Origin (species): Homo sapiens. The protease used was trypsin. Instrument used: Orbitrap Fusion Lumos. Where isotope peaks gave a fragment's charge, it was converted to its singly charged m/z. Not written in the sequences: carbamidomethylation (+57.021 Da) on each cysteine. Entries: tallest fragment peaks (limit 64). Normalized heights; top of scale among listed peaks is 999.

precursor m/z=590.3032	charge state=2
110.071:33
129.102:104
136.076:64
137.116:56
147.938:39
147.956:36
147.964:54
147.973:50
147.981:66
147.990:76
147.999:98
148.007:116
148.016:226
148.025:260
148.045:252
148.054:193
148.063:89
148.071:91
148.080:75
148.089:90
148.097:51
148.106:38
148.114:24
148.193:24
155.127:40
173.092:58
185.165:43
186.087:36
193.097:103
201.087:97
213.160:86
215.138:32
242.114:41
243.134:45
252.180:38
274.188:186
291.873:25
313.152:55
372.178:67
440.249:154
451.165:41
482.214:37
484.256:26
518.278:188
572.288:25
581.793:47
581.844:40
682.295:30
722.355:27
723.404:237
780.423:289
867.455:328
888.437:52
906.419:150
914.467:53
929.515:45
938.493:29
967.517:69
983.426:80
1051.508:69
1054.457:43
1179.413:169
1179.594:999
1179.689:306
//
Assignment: SGPASGPSVPTGR(+10.01)
How sure: 99%
Runners-up: none close
Modified residues: a heavy SILAC label on R13; Formula: C42[13C]6H80N12[15N]4O18; Precursor neutral mass: 1178.592 Da
Peak labels:
440.249 → y4
723.404 → y7
780.423 → y8
867.455 → y9
938.493 → y10
518.278 → y11 2+
242.114 → b3
313.152 → b4
581.793 → precursor-NH3 2+
1179.594 → precursor